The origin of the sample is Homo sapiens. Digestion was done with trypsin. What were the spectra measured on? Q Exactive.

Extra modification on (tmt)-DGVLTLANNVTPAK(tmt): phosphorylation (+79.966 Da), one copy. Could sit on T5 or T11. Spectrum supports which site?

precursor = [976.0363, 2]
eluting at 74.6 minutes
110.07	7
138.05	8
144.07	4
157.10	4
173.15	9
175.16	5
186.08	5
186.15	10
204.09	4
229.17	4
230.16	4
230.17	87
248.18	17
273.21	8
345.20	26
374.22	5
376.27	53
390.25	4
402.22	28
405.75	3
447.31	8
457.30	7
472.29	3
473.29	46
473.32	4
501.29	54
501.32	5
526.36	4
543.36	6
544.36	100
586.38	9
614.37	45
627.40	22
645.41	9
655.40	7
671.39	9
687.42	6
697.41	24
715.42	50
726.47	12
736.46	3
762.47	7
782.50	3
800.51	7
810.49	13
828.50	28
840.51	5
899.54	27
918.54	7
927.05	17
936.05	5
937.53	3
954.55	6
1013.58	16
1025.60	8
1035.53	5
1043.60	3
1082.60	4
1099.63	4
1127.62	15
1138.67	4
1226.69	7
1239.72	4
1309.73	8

The ion evidence from b5 at 715.42, b6 at 828.50 and b7 at 899.54 matches a modified T11 and not a modification on T5. It sits on T11: (tmt)-DGVLTLANNVT(ph)PAK(tmt).

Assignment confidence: 99%
Marked peaks:
y1: 376.27
y2: 447.31
y3: 544.36
b1: 345.20
b2: 402.22
b3: 501.29
b4: 614.37
b5: 715.42
b6: 828.50
b7: 899.54
b8: 1013.58
b9: 1127.62
b10: 1226.69
y3-H2O: 526.36
y4-H3PO4: 627.40
y5-H3PO4: 726.47
y6-H3PO4: 840.51
y7-H3PO4: 954.55
y8-H3PO4: 1025.60
y9-H3PO4: 1138.67
y10-H3PO4: 1239.72
b5-H2O: 697.41
b6-H2O: 810.49
b11-H3PO4: 1309.73
a2: 374.22
a3: 473.29
a4: 586.38
a5: 687.42
a6: 800.51
a9: 1099.63
precursor-H3PO4²⁺: 927.05
GV internal: 157.10
cleaved tag: 230.17